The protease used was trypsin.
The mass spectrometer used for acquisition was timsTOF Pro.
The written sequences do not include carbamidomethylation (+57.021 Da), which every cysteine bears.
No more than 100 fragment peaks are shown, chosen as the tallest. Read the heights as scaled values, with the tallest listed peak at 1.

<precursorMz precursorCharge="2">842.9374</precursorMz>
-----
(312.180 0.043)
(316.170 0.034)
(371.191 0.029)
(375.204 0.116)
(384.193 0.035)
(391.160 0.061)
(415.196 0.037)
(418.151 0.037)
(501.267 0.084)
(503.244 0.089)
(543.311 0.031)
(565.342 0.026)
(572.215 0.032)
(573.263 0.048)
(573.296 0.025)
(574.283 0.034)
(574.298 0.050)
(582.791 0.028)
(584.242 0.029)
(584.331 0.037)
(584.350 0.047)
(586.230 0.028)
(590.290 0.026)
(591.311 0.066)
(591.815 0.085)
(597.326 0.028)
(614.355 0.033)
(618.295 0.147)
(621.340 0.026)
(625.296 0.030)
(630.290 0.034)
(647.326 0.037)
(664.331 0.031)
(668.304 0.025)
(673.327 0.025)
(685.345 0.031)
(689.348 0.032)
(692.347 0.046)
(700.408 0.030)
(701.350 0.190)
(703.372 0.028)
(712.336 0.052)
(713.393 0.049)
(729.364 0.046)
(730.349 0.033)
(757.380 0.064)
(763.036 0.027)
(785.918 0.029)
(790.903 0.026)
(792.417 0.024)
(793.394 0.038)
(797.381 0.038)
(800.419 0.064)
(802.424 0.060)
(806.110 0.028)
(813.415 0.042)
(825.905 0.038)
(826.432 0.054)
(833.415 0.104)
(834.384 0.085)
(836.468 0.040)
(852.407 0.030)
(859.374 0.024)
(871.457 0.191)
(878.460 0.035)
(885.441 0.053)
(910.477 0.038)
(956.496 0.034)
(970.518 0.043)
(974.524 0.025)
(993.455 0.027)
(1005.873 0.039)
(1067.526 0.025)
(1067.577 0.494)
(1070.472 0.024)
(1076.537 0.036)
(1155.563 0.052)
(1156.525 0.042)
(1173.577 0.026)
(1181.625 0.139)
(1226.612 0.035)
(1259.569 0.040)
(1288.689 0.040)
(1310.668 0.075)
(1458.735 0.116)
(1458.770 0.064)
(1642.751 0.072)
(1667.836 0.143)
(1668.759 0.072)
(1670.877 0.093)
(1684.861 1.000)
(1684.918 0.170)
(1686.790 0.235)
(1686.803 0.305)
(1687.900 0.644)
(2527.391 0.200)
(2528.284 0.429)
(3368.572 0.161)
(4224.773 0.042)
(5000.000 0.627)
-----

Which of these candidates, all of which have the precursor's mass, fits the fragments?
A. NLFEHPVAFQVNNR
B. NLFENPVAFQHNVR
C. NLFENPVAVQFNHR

It's C: NLFENPVAVQFNHR.

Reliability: firm
Identified fragments: 1684.861 = precursor; 1067.577 = y9; 871.457 = y7; 701.350 = y5; 618.295 = b5; 1181.625 = y10; 375.204 = b3; 591.815 = y10++ M+1; 1310.668 = y11; 591.311 = y10++; 800.419 = y6; 391.160 = int(FEN); 885.441 = b8; 729.364 = y12++; 312.180 = y2; 970.518 = y8; 797.381 = b7-NH3; 647.326 = y11-NH3++; 785.918 = y13++; 573.296 = y4